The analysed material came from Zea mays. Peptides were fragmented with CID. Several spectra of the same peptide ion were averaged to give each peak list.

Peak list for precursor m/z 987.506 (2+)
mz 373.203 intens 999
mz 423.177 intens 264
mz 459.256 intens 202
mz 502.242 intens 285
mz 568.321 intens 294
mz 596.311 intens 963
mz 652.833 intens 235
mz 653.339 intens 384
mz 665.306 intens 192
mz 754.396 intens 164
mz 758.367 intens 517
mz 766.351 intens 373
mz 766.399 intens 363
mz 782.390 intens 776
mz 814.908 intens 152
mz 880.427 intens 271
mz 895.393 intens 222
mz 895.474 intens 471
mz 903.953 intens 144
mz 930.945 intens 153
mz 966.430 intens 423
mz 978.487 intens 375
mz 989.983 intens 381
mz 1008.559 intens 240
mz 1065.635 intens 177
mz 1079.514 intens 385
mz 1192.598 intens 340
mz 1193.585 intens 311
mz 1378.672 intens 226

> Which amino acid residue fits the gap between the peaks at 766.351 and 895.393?
Measured gap 129.042 versus residue mass 129.043: a match to glutamate (E).

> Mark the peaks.
m/z 373.203: y3 +PEK
m/z 502.242: y4 +E
m/z 665.306: y5 +Y
m/z 766.351: y6 +T
m/z 895.393: y7 +E
m/z 966.430: y8 +A
m/z 1079.514: y9 +L
m/z 1192.598: y10 +L
m/z 1378.672: y11 +W
m/z 758.367: y12(2+) +H
m/z 814.908: y13(2+) +L
m/z 880.427: y14(2+) +M
m/z 930.945: y15(2+) +T
m/z 459.256: b4
m/z 596.311: b5 +H
m/z 782.390: b6 +W
m/z 895.474: b7 +L
m/z 1008.559: b8 +L
m/z 568.321: a5
m/z 754.396: a6
m/z 978.487: p-18(2+)
m/z 1193.585: y10 iso1

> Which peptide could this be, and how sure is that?
LTMLHWLLAETYEPEK [high, 99%]